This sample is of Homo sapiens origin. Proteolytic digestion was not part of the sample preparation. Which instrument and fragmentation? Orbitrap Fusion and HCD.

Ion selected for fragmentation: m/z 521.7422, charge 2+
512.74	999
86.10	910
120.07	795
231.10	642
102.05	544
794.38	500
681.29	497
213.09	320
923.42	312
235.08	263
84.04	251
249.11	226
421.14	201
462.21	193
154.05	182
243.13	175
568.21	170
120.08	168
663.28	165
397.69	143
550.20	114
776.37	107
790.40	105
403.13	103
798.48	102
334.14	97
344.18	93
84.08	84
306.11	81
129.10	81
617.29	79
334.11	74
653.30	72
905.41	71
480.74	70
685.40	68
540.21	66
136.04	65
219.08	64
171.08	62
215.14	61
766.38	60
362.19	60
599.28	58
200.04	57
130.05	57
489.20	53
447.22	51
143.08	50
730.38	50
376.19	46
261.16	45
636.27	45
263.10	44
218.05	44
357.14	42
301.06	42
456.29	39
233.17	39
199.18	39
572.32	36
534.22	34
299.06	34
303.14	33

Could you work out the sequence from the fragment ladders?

The 2+ precursor ion, m/z 521.7422, has neutral mass 1041.470 Da.

The y series is read from the C-terminus and starts from water plus a proton (19.018):
y1 120.07: +101.05 = T
y2 249.11: +129.04 = E
y3 362.19: +113.08 = L/I
Delta mass, final y ion to intact peptide (MH+): 680.29 = a stretch that the mass alone does not identify

In the b series, reading runs from the N-terminus and begins at a proton (1.007):
b2 235.08: +234.07 = a gap that fits M(+15.99) + S (order open)
b3 306.11: +71.03 = A
b4 421.14: +115.03 = D
b5 568.21: +147.07 = F
b6 681.29: +113.08 = L/I
b7 794.38: +113.09 = L/I
b8 923.42: +129.04 = E
MH+ minus water minus the last b ion: 101.05 = T

So far the sequence reads <gap 234.07>ADFLLET, with masses in place of the unread parts. Each L may be isoleucine.

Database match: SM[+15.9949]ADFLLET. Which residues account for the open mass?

234.07 = SM[+15.9949] (calculated 234.067)
Its calculated mass is 1041.469 Da, and the precursor gives 1041.470.

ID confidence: 0.99
Matched peaks:
- 120.07: y1
- 249.11: y2
- 362.19: y3
- 235.08: b2
- 306.11: b3
- 421.14: b4
- 568.21: b5
- 681.29: b6
- 794.38: b7
- 923.42: b8
- 102.05: y1-H2O
- 231.10: y2-H2O
- 344.18: y3-H2O
- 790.40: y7-H2O
- 171.08: b2-CH4SO
- 357.14: b4-CH4SO
- 403.13: b4-H2O
- 550.20: b5-H2O
- 617.29: b6-CH4SO
- 663.28: b6-H2O
- 730.38: b7-CH4SO
- 776.37: b7-H2O
- 905.41: b8-H2O
- 540.21: a5
- 653.30: a6
- 766.38: a7
- 512.74: parent-H2O^2
- 215.14: LE-CO internal
- 219.08: M[+15.9949]A internal
- 233.17: FL-CO internal
- 243.13: LE internal
- 261.16: FL internal
- 263.10: DF internal
- 334.11: M[+15.9949]AD internal
- 334.14: ADF internal
- 376.19: DFL internal
- 447.22: ADFL internal
- 84.04: imm E-H2O
- 86.10: imm L/I
- 120.08: imm F